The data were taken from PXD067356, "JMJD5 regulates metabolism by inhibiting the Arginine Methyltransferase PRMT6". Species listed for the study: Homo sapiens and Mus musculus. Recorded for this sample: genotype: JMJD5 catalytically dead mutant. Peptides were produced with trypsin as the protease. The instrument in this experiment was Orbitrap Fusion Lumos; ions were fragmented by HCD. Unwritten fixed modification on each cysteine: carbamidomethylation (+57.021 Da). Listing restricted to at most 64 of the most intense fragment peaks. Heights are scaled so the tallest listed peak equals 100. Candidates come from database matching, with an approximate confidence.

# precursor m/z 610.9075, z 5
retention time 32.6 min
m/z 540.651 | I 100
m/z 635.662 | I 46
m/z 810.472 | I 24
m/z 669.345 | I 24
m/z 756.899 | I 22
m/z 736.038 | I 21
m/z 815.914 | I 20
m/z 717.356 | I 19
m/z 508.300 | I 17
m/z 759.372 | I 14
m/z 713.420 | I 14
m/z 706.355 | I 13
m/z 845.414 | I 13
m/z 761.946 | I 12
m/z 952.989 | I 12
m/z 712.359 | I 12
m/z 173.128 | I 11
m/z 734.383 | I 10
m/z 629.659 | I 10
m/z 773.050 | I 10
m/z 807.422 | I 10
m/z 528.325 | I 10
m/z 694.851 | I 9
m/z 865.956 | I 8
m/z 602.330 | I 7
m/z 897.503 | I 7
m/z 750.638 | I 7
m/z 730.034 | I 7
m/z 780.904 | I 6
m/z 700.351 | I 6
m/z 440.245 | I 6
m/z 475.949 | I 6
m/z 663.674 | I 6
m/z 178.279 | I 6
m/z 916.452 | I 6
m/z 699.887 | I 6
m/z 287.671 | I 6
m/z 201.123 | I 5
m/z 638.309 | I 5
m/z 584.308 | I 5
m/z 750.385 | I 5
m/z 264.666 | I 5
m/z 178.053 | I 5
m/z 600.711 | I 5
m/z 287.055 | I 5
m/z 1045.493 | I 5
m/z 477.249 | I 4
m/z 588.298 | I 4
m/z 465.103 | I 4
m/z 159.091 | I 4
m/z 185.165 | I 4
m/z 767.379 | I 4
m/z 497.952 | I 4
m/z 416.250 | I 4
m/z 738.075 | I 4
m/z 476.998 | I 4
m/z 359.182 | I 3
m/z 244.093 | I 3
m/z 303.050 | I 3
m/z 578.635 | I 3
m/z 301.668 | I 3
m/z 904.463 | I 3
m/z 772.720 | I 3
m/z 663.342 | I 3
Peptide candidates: {"KLSSWDQAETPGHTPSLRWDETPGRAK": "90%"}
Mods: none
Chemical formula: C133H204N40O43
Explained intensity: 36%
Bonds covered: 12 of 26
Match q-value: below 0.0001
Assigned peaks: immonium W = 159.091, y2-NH3 = 201.123, y5²⁺ = 264.666, b5²⁺ = 301.668, b6²⁺ = 359.182, b4 = 416.250, y5 = 528.325, y15³⁺ = 584.308, b5 = 602.330, y17³⁺ = 635.662, y18³⁺ = 669.345, y19³⁺ = 712.359, b6 = 717.356, y20³⁺ = 736.038, y13²⁺ = 756.899, y14²⁺ = 807.422, b7 = 845.414, y16²⁺ = 904.463, b8 = 916.452, y17²⁺ = 952.989, b9 = 1045.493